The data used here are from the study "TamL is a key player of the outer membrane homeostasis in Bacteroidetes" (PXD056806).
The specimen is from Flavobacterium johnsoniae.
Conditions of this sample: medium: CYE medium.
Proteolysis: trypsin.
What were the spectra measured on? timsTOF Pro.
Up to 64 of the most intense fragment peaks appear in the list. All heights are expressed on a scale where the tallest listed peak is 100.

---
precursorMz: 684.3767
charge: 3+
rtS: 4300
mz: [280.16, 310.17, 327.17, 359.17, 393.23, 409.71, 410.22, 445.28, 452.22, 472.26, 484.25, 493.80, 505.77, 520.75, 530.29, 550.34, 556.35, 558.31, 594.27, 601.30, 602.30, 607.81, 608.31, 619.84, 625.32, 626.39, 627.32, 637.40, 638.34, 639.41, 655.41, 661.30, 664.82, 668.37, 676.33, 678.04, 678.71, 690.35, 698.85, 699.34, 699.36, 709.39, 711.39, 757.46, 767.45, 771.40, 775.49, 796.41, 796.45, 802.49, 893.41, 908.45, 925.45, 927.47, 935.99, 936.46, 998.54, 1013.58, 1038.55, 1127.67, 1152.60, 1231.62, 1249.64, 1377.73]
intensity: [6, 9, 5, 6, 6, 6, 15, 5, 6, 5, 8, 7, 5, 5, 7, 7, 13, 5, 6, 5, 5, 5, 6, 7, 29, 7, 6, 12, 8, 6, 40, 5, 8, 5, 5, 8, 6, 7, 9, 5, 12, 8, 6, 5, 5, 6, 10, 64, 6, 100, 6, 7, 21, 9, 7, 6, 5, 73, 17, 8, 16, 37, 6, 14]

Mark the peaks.
y2 +YK 310.17; y5 +NIT 638.34; y6 +A 709.39; y7 +S 796.41; y8 +E 925.45; y9 +L 1038.55; y10 +N 1152.60; y11 +P 1249.64; y11++ 625.32; y12++ +F 698.85; b5 556.35; b6 +V 655.41; b7 +F 802.49; b9 +PN 1013.58; y8-NH3 908.45; y11-H2O 1231.62; y12-NH3++ 690.35; b6-H2O 637.40; b7-NH3++ 393.23; b11-NH3++ 619.84; precursor-NH3+++ 678.71; internal FPN 359.17; internal FPNL 472.26

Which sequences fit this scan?
  KVNTLVFPNLESANITYK, 0.99

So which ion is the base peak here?
The peak at m/z 802.49 is b7: the first 7 residues (KVNTLVF), charge 1+.